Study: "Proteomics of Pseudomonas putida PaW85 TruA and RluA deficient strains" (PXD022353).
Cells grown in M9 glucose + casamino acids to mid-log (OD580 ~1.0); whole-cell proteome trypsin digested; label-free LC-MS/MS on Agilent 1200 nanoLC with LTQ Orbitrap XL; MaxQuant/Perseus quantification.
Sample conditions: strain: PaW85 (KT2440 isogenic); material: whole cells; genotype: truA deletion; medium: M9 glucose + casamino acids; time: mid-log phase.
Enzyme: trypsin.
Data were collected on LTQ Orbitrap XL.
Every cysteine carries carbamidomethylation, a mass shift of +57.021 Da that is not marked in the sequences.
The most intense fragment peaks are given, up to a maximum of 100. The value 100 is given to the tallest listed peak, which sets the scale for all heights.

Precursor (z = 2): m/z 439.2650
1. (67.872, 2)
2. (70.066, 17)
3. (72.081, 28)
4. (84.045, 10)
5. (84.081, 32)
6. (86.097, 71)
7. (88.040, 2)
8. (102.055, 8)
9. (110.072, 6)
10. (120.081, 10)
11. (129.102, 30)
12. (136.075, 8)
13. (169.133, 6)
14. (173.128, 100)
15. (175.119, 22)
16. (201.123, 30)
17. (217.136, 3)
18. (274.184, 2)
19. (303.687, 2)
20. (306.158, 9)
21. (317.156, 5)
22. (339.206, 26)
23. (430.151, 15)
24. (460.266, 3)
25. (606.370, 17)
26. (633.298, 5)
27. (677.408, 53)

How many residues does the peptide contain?
Residues: 8.

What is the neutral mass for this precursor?
876.515 Da, calculated as (m/z − 1.00728) × 2.

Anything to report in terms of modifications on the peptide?
Nope.

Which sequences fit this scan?
SIAGFKVR, good, 95%

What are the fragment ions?
a2 173.128
imm(L/I) 86.097
y6 677.408
imm(K-17) 84.081
b2 201.123
imm(V) 72.081
y6^2 339.206
y1 175.119
y5 606.370
imm(F) 120.081
y5^2 303.687
y2 274.184

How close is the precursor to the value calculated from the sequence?
Against the calculated m/z of 439.2663, the error is -3.1 ppm.

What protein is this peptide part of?
Large ribosomal subunit protein uL5 (rplE, Q88QM3), residues 73 to 80.

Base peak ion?
m/z: 173.128 | Ion: a2 | Description: the first 2 residues (SI), charge 1+, minus CO